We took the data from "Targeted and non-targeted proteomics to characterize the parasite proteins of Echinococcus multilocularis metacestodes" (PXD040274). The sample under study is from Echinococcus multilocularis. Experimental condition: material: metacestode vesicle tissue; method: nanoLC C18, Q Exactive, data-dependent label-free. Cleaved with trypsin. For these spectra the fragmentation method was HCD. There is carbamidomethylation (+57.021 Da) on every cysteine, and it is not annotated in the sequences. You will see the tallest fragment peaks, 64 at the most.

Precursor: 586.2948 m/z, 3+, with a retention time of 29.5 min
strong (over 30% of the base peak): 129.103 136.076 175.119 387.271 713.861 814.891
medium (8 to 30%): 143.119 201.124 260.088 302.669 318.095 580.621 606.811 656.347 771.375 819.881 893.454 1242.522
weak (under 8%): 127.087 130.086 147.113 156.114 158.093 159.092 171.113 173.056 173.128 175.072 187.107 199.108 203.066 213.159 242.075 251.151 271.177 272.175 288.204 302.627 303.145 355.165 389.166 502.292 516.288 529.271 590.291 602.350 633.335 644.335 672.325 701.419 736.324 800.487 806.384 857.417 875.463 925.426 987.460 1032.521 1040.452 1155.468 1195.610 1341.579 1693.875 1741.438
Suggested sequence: KSDDVYRPYMDVLR - secure, 99%
Modified residues: none
Matched intensity: 58%
Cleavages seen: 10 of 13
Source protein: Protein disulfide-isomerase (EmuJ_000094600, A0A087VY02)
Protein positions: 259-272
Fragment matches: imm. Y (136.08), y_1-NH3 (158.09), internal-SD-CO (175.07), y_1 (175.12), b_2-NH3 (199.11), internal-SD (203.07), internal-VL (213.16), y_2-NH3 (271.18), y_2 (288.20), internal-SDD (318.10), y_3 (387.27), precursor-NH3^3 (580.62), y_9^2 (606.81), y_5 (633.34), y_10^2 (656.35), y_11^2 (713.86), y_12^2 (771.38), y_13-NH3^2 (806.38), y_13^2 (814.89), y_7 (893.45), y_8-NH3 (1032.52)